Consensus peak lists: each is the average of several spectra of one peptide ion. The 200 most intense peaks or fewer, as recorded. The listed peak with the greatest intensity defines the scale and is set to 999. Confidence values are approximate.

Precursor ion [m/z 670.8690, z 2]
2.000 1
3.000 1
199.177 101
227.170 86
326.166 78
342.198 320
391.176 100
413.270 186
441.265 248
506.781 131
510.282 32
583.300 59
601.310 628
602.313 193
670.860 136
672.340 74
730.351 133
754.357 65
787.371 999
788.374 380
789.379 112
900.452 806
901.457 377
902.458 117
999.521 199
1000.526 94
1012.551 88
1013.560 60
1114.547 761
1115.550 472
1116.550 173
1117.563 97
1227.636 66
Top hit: IIN(+0.98)VIGEPIDEK
Certainty: 0.99
PTMs: deamidation on N3
Chemical formula: C60H101N13O21
Monoisotopic mass: 1339.7235 Da
Matched intensity: 94%
Bonds covered: 8 of 11
Order taken from the database: P8-I9, D10-K12
Ion assignments:
199.177,a2
227.170,b2
326.166,internal PID
342.198,b3
391.176,y3
413.270,a4
441.265,b4
583.300,y5-H2O
601.310,y5
602.313,y5 isotope
670.860,prec++
730.351,y6
787.371,y7
788.374,y7 isotope
789.379,y7 2nd isotope
900.452,y8
901.457,y8 isotope
902.458,y8 2nd isotope
999.521,y9
1000.526,y9 isotope
1114.547,y10
1115.550,y10 isotope
1116.550,y10 2nd isotope
1117.563,y10 3rd isotope
1227.636,y11

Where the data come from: Species sampled: Zea mays. The data were collected using CID fragmentation.